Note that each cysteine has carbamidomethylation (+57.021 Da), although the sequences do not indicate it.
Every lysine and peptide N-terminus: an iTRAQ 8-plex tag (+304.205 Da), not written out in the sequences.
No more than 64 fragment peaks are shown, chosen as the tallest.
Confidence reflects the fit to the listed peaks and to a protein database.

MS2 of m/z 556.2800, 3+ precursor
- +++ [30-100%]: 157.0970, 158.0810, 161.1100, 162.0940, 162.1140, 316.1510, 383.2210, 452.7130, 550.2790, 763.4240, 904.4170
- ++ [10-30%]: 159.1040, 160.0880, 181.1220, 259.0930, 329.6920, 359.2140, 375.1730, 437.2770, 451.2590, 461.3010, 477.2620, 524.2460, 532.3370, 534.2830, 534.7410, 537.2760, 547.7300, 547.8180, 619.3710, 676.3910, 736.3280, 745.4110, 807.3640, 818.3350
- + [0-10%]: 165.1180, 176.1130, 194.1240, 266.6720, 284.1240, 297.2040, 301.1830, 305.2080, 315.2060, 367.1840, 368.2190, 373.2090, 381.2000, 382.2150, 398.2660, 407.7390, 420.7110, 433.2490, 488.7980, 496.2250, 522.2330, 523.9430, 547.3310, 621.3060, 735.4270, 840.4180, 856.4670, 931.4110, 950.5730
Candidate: GVASGSPAN[+0.9840]VM[+15.9949]EAR
Chance of being right: 98%
Next best: none
Precursor mass error: -7.0 ppm | Explained intensity: 33% | Bond coverage: 9 of 13 | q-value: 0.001 | Neutral mass: 1665.818 Da | Residues whose order the peaks leave open: G1-V2, M11-R14
Fragment annotation:
284.1240	internal PAN[+0.9840]
420.7110	y8-CH4SO++
452.7130	y8++
461.3010	b2
496.2250	y9++
522.2330	y4
532.3370	b3
550.2790	prec-H2O+++
619.3710	b4
621.3060	y5
676.3910	b5
735.4270	a6
736.3280	y6
745.4110	b6-H2O
763.4240	b6
807.3640	y7
840.4180	y8-CH4SO
904.4170	y8

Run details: The sample was taken from Phaeodactylum tricornutum. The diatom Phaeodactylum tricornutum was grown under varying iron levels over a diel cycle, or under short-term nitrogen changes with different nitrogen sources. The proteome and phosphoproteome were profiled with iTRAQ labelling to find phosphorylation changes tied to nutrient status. Peptides were produced with trypsin as the protease. Recorded on LTQ Orbitrap Velos.